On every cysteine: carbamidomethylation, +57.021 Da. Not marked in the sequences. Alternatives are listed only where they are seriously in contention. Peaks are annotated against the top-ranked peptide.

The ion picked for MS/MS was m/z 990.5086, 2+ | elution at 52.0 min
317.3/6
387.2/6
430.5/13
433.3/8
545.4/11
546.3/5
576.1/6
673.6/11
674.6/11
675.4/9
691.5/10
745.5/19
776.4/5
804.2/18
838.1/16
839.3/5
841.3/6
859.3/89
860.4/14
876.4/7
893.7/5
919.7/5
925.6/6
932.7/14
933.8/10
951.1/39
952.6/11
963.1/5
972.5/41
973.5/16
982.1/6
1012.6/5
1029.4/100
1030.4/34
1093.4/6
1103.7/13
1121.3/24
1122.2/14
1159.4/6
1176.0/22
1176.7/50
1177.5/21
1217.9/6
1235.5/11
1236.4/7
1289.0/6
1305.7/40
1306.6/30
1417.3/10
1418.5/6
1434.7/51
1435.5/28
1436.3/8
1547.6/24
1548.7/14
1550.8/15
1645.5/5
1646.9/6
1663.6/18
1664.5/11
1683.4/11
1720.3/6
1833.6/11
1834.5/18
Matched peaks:
  317.3 y3 +GIK
  545.4 y5 +DL
  745.5 y7 +AE
  859.3 y8 +N
  972.5 y9 +L
  1029.4 y10 +G
  1176.7 y11 +F
  1305.7 y12 +E
  1434.7 y13 +E
  1547.6 y14 +I
  876.4 y16++ +GF
  804.2 b7
  951.1 b8 +F
  1121.3 b10 +GL
  1235.5 b11 +N
  1663.6 b15
  1833.6 b17 +GI
  841.3 y8-H2O
  1159.4 y11-NH3
  1645.5 b15-H2O
  776.4 a7
  1093.4 a10
  860.4 y8 M+1
  973.5 y9 M+1
  1030.4 y10 M+1
  1122.2 b10 M+1
  1177.5 y11 M+1
  1236.4 b11 M+1
  1548.7 y14 M+1
  1664.5 b15 M+1
Shortlist:
#1 IDGFIEEFGLNAEDLGIK	99%
Modifications: none | Chemical formula: C90H138N20O30 | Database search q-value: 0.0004 | From protein: DNA-directed RNA polymerase subunit beta (rpoB, A0A136WDM8) | Residues: 348-365

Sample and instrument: Species in the dataset: Acetobacterium wieringae and Anaerotignum neopropionicum DSM 3847. The study asks how a synthetic co-culture of the carboxydotrophic acetogen Acetobacterium wieringae strain JM and the propionigenic Anaerotignum neopropionicum converts carbon monoxide into propionate. Co-cultures grown on CO with acetate were sampled for proteomics at the acetogenic phase (day 4) and at later propionigenic phases (days 11 and 15); gel lanes were cut into slices and measured separately. Sample details: strain: Acetobacterium wieringae strain JM + Anaerotignum neopropionicum DSM 3847; material: cell pellet; treatment: carbon monoxide with 20 mM acetate; medium: basal medium with 1 mM formate, 0.1 g/L yeast extract, 20 mM acetate, CO/N2/CO2 (50:30:20) headspace; time: day 15; extract: SDS lysate, in-gel trypsin digest; fraction: gel slice 1. Proteins were cut into peptides with trypsin. MS instrument: LTQ Orbitrap | fragmentation: CID. Expect fragment mass errors of up to 0.5 m/z.